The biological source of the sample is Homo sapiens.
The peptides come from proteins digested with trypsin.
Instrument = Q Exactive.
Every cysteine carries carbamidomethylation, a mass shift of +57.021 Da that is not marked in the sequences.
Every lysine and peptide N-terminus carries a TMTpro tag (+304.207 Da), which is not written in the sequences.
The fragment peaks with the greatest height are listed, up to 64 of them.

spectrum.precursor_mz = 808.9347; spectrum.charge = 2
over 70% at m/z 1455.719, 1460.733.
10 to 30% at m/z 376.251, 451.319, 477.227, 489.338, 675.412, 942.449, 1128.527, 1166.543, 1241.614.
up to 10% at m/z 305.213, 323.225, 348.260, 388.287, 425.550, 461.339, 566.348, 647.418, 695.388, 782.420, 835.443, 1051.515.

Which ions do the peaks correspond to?
451.319 y1 +K, 566.348 y2 +D, 695.388 y3 +E, 782.420 y4 +S, 942.449 y5 +C, 1128.527 y6 +W, 1241.614 y7 +L, 376.251 b1 +A, 489.338 b2 +L, 675.412 b3 +W, 835.443 b4 +C, 1051.515 b6 +SE, 1166.543 b7 +D, 348.260 a1, 461.339 a2, 647.418 a3, 305.213 whole tag

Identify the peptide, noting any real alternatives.
ALWCSEDK
Confidence in the match: very high, 99%
Lower-ranked matches: none

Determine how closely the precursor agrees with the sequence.
Since the calculated m/z is 808.9335, the error works out to +1.4 ppm.